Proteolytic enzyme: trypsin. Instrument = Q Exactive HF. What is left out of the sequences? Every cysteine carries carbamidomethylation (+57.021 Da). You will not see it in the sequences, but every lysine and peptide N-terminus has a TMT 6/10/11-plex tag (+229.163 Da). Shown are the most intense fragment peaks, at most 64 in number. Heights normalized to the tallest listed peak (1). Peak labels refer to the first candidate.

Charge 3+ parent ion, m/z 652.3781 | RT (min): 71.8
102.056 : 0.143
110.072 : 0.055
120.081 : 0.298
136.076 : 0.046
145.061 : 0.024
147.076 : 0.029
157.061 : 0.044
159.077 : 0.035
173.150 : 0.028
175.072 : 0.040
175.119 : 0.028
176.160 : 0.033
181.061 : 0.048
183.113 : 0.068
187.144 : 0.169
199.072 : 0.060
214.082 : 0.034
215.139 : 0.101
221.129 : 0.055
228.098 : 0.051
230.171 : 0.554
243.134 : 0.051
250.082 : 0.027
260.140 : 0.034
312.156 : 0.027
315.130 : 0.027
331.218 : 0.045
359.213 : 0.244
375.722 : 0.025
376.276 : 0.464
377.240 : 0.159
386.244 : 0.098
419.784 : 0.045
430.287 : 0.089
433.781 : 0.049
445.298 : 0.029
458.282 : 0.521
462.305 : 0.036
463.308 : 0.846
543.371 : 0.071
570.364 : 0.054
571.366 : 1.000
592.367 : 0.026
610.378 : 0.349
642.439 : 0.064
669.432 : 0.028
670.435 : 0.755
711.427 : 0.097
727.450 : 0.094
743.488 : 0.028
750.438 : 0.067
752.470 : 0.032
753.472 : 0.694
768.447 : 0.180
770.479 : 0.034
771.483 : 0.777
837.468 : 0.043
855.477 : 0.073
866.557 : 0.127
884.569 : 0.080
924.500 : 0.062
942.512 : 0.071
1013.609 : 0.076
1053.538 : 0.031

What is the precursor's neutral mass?
Result 1954.112 Da; calc: (m/z − 1.00728) × 3.

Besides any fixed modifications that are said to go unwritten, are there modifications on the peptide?
None.

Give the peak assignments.
376.276 [y1 +K]; 463.308 [y2 +S]; 610.378 [y3 +F]; 711.427 [y4 +T]; 768.447 [y5 +G]; 855.477 [y6 +S]; 942.512 [y7 +S]; 359.213 [b1 +E]; 458.282 [b2 +V]; 571.366 [b3 +L]; 670.435 [b4 +V]; 771.483 [b5 +T]; 884.569 [b6 +I]; 1013.609 [b7 +E]; 445.298 [y2-H2O]; 592.367 [y3-H2O]; 750.438 [y5-H2O]; 375.722 [y5-H2O++]; 837.468 [y6-H2O]; 924.500 [y7-H2O]; 1053.538 [y8-H2O]; 753.472 [b5-H2O]; 866.557 [b6-H2O]; 331.218 [a1]; 430.287 [a2]; 543.371 [a3]; 642.439 [a4]; 743.488 [a5]; 145.061 [SG internal]; 147.076 [SS-CO internal]; 157.061 [SS-H2O internal]; 159.077 [GT internal]; 175.072 [SS internal]; 187.144 [TI-CO internal]; 215.139 [TI internal]; 243.134 [IE internal]; 102.056 [E immonium]; 120.081 [F immonium]; 230.171 [cleaved tag]

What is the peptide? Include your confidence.
EVLVTIESSGTFSK - 0.99

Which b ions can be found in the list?
b1, b2, b3, b4, b5, b6 and b7.

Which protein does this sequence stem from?
Pregnancy zone protein (Pzp, Q61838), residues 1293 to 1306.

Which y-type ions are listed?
y1, y2, y3, y4, y5, y6 and y7.